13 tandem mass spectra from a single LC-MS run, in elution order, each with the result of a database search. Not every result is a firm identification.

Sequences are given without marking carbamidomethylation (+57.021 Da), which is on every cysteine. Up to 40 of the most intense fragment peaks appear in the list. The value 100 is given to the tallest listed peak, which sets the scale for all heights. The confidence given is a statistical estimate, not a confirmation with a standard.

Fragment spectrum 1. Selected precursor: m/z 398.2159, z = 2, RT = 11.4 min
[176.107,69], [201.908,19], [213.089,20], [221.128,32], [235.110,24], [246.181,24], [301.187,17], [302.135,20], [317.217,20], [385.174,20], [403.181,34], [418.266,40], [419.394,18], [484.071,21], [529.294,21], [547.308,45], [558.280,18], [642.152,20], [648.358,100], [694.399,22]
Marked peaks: 246.181 y2 | 317.217 y3 | 418.266 y4 | 547.308 y5 | 648.358 y6 | 529.294 y5-H2O | 221.128 a2 | 302.135 int ETA | 403.181 int TETA
Top hit: FTETAVK, high, 99%
Mods: none | Molecular formula: C36H58N8O12 | Measured neutral mass: 794.417 Da

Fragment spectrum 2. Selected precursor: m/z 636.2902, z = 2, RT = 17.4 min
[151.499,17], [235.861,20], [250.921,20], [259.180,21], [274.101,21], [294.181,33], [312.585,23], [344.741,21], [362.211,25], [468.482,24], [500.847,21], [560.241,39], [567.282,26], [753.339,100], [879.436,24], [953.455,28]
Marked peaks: 294.181 y2 | 567.282 y5 | 753.339 y7 | 953.455 y9
Top hit: SGSSSIDASADFK, fairly high, 90%
Mods: none | Molecular formula: C52H82N14O23 | Measured neutral mass: 1270.566 Da

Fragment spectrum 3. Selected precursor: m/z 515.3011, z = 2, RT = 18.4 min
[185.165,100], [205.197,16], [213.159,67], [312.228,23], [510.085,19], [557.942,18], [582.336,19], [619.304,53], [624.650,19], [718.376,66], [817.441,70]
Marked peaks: 619.304 y7 | 718.376 y8 | 817.441 y9 | 213.159 b2 | 312.228 b3 | 185.165 a2
Top hit: VLVVGDSGVGK, fairly high, 90%
Mods: none | Molecular formula: C45H80N12O15 | Measured neutral mass: 1028.588 Da

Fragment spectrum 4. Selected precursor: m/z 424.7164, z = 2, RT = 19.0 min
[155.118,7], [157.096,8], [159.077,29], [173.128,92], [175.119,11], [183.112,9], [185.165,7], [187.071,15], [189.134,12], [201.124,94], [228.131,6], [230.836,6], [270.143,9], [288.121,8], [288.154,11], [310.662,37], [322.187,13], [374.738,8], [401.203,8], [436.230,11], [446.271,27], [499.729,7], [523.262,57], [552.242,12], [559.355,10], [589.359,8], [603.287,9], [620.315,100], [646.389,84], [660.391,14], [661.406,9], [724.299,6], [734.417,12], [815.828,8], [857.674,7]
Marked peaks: 175.119 y1 | 322.187 y2 | 436.230 y3 | 523.262 y4 | 620.315 y5 | 310.662 y5²⁺ | 603.287 y5-NH3 | 201.124 a2
Top hit: DLPSNFR, fairly high, 95%
Mods: none | Molecular formula: C37H57N11O12 | Measured neutral mass: 847.418 Da

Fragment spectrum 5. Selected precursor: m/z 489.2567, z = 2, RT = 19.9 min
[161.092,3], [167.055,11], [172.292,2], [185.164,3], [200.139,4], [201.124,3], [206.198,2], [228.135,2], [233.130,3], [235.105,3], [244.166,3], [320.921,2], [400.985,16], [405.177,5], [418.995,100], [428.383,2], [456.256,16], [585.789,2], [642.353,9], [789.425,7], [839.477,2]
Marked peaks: 456.256 y4 | 642.353 y6 | 789.425 y7 | 405.177 b4-H2O | 161.092 a2
Top hit: TSFSVPSPR, fairly high, 90%
Mods: none | Molecular formula: C43H68N12O14 | Measured neutral mass: 976.499 Da

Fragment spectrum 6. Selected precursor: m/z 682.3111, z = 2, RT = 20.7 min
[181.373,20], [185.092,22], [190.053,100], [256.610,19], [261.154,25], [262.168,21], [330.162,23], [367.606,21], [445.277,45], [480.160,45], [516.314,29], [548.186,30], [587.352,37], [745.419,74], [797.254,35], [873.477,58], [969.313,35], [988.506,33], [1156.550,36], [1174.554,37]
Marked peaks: 261.154 y2 | 445.277 y4 | 516.314 y5 | 587.352 y6 | 745.419 y8 | 873.477 y10 | 988.506 y11 | 190.053 b1 | 1156.550 y13-H2O
Top hit: [Acetyl]-M[Oxidation]EGDGASAAAALNK, high, 99%
Mods: acetylation on the N-terminus and oxidation on M1 | Molecular formula: C54H90N16O23S | Measured neutral mass: 1362.608 Da

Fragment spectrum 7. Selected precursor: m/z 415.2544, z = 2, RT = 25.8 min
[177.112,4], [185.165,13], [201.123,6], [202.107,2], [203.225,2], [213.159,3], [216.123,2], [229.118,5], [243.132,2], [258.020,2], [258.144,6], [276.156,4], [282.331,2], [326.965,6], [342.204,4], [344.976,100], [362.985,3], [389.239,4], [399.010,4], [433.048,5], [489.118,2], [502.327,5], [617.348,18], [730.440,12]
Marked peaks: 276.156 y2 | 389.239 y3 | 502.327 y4 | 617.348 y5 | 730.440 y6 | 213.159 b2 | 258.144 y2-H2O | 185.165 a2 | 342.204 int LDL
Top hit: VLDLLEK, medium, 80% / VLDLIEK, very low, 15%
The sequence fits with Ile and with Leu.
Measured neutral mass: 828.494 Da

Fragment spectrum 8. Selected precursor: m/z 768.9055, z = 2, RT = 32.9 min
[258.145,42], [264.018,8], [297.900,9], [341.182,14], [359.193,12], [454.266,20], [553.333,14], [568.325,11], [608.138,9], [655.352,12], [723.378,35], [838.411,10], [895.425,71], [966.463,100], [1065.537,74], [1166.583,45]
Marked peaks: nothing assigned
Top hit: none found
Measured neutral mass: 1535.796 Da

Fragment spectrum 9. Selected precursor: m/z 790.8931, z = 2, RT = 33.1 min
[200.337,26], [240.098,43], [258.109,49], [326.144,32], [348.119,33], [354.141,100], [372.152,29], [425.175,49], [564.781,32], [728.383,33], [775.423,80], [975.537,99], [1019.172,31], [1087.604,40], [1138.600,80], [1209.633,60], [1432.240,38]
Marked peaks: 775.423 y7 | 975.537 y9 | 1138.600 y10 | 1209.633 y11 | 258.109 b2 | 372.152 b3 | 240.098 b2-H2O | 354.141 b3-H2O | 425.175 b4-H2O
Top hit: EQNAYSIALSEVEK, fairly high, 90%
Mods: none | Molecular formula: C68H109N17O26 | Measured neutral mass: 1579.772 Da

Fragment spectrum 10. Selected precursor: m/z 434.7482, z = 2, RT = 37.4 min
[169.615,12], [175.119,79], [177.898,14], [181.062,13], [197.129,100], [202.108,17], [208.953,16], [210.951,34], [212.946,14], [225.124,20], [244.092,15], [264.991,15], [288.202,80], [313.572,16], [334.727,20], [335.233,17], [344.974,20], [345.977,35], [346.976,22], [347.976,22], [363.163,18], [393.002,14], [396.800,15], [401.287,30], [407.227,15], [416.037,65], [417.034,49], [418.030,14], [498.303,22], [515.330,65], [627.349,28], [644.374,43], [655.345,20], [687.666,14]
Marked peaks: 175.119 y1 | 288.202 y2 | 401.287 y3 | 515.330 y4 | 644.374 y5 | 225.124 b2 | 498.303 y4-NH3 | 627.349 y5-NH3 | 197.129 a2 | 244.092 int EN
Top hit: [Gln->pyro-Glu]-QLENILR, high, 98%
Mods: cyclisation to pyroglutamate on the N-terminus | Molecular formula: C38H65N11O12 | Measured neutral mass: 867.482 Da

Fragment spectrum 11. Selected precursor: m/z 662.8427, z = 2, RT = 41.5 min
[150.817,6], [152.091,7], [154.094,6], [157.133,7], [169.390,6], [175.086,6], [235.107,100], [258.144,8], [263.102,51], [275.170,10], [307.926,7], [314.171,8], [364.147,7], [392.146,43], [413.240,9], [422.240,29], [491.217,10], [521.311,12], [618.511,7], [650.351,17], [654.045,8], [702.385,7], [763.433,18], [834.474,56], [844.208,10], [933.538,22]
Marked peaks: 275.170 y2 | 422.240 y3 | 521.311 y4 | 650.351 y5 | 763.433 y6 | 834.474 y7 | 933.538 y8 | 263.102 b2 | 392.146 b3 | 491.217 b4 | 258.144 y2-NH3 | 235.107 a2 | 364.147 a3 | 314.171 int AIE | 413.240 int EVAI
Top hit: DFEVAIEVFQK, high, 99%
Mods: none | Molecular formula: C62H93N13O19 | Measured neutral mass: 1323.671 Da

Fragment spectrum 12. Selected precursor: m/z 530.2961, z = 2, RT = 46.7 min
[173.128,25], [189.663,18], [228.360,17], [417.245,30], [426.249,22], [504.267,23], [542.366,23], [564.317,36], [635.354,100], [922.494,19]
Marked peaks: 417.245 y3 | 564.317 y4 | 635.354 y5
Top hit: [Gln->pyro-Glu]-QISIAFLER, fairly high, 90%
Mods: cyclisation to pyroglutamate on the N-terminus | Molecular formula: C49H78N12O14 | Measured neutral mass: 1058.578 Da

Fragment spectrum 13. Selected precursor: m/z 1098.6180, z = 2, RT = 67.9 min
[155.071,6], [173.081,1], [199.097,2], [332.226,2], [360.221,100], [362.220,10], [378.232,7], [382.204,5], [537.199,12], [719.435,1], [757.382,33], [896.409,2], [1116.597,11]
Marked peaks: nothing assigned
Top hit: no reliable match
Measured neutral mass: 2195.221 Da

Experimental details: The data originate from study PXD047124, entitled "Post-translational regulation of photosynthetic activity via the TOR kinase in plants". organism=Nicotiana benthamiana. Sample conditions: material: leaf; treatment: biotin labelling; extract: streptavidin enrichment of biotinylated proteins. Digestion enzyme: trypsin. Instrument: Q Exactive (fragmentation by HCD).